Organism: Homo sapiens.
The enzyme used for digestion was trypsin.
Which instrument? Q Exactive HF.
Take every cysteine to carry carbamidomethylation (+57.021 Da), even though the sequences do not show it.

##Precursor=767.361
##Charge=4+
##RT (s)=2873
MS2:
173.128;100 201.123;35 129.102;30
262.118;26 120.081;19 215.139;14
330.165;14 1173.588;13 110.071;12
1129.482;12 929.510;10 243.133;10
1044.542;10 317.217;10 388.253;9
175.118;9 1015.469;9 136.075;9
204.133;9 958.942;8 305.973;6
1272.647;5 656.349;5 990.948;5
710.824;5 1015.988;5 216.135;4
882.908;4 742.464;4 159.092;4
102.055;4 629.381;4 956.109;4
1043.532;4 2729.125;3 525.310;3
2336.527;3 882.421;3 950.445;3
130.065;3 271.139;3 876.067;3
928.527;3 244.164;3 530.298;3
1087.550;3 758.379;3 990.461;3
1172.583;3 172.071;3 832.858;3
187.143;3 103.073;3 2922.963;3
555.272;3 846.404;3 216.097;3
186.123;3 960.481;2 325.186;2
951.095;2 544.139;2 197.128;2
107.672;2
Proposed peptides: {"SLEISKDWQSETIEYKDDQDMHALGK": 0.90}
Modifications: none
Calculated mass: 3065.4288 Da
Cleavages seen: 12 of 25
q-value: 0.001
Source protein: Cordon-bleu protein-like 1 (COBLL1, Q53SF7)
Location: 741-766
Organism: Homo sapiens
Stretches of unproven order: S1-L2, I4-S5, K6-Q9, S10-E11, T12-E14, Y15-K16, D17-D20, G25-K26
Fragment annotation: 204.133: y2 | 317.217: y3 | 388.253: y4 | 525.310: y5 | 656.349: y6 | 1129.482: y10 | 710.824: y12++ | 882.421: y15++ | 990.461: y17++ | 846.404: y21+++ | 956.109: y24+++ | 201.123: b2 | 330.165: b3 | 1087.550: b9 | 129.102: y1-H2O | 186.123: y2-H2O | 960.481: b16-H2O++ | 173.128: a2 | 187.143: internal-TI-CO | 197.128: internal-TI-H2O | 215.139: internal-TI | 216.097: internal-QS | 216.135: internal-SK | 243.133: internal-LE | 102.055: immonium E | 110.071: immonium H | 136.075: immonium Y | 159.092: immonium W